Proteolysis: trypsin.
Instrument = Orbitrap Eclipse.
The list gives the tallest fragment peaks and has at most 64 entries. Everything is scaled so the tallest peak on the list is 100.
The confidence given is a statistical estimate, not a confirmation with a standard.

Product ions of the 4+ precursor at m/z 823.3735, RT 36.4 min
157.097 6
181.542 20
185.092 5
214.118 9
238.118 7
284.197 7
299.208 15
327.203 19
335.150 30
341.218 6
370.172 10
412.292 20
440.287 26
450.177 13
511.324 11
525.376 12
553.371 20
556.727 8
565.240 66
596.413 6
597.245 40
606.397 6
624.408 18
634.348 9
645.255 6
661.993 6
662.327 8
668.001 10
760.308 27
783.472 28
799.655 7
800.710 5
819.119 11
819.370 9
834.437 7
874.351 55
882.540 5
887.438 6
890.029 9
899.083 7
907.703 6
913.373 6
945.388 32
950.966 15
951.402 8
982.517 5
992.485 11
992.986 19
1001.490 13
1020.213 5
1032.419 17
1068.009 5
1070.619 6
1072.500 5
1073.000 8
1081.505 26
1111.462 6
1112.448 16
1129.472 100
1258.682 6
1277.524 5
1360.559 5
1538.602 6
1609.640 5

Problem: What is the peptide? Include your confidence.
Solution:
  GVGLLIAGYDDM[+15.9949]GPHIFQTC[+57.0215]PSANYFDC[+57.0215]R, probability 95%

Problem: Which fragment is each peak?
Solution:
- 1129.472: y9
- 565.240: y9 2+
- 874.351: y6
- 597.245: y4
- 945.388: y7
- 335.150: y2
- 760.308: y5
- 1081.505: b20 2+
- 440.287: b5
- 553.371: b6
- 412.292: a5
- 992.986: b19-NH3 2+
- 327.203: b4
- 624.408: b7
- 1032.419: y8
- 1112.448: y9-NH3
- 950.966: b18 2+
- 299.208: a4
- 450.177: y3
- 1001.490: b19 2+
- 525.376: a6
- 992.485: b19-H2O 2+
- 819.119: precursor-NH3 4+
- 370.172: PSAN internal
- 214.118: b3
- 819.370: precursor-NH3 4+ isotope
- 556.727: y9-NH3 2+
- 1073.000: b20-NH3 2+
- 284.197: GLL internal
- 157.097: b2
- 596.413: a7
- 645.255: y10 2+
- 913.373: y23 3+
- 1111.462: y9-H2O
- 606.397: b7-H2O
- 185.092: PS internal
- 1072.500: b20-H2O 2+
- 1360.559: y23-H2O 2+